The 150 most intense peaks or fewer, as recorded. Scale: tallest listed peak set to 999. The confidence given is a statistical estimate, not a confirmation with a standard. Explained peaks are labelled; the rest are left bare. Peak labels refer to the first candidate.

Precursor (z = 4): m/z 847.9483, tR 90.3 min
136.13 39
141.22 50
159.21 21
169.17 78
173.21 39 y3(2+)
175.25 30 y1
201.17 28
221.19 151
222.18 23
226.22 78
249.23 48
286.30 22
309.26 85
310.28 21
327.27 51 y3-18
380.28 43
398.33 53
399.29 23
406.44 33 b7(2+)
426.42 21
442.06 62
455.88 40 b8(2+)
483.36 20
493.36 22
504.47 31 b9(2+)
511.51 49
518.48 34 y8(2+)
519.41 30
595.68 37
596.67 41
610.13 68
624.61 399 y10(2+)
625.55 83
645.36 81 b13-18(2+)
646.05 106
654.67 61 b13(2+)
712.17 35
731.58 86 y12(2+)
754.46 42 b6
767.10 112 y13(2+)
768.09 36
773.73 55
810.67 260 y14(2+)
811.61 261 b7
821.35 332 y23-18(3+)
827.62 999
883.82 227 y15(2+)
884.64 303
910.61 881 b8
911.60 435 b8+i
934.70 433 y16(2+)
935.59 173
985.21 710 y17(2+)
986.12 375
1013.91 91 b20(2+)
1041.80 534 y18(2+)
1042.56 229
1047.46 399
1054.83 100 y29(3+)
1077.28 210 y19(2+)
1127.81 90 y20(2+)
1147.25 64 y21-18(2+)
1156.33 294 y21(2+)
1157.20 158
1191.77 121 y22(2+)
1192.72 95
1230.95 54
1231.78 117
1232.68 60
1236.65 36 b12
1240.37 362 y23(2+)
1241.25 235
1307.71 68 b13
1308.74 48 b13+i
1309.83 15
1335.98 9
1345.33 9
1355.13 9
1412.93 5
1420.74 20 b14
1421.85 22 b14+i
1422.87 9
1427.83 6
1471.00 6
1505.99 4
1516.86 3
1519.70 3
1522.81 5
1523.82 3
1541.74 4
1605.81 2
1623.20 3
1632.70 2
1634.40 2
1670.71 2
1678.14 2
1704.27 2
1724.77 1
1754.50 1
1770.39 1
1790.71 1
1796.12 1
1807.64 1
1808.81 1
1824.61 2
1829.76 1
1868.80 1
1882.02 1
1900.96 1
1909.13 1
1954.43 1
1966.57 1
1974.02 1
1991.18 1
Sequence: LIRLEEGVPAGTALTTFSAVDPDRFMQQAVR [99%]
Chemical formula: C149H242N42O46S
Calculated monoisotopic mass: 3387.7609 Da
Precursor error: +0.9 ppm
Intensity explained: 58%
Source protein: Cadherin-4 (Cdh4, P39038)
Position in protein: 510-540
Taxon: Mus musculus
Stretches of unproven order: R3-E6, P22-D23, R24-Q28, A29-V30

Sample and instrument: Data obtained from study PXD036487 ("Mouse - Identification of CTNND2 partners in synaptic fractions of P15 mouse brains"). Organism: Mus musculus. Recorded for this sample: strain: Swiss; material: brain synaptic membrane fraction; time: postnatal day 15. For digestion, trypsin was used. The fragmentation method was HCD, and the measurements were made on Orbitrap Fusion. Fragment masses are of low resolution, good to about 0.5 m/z.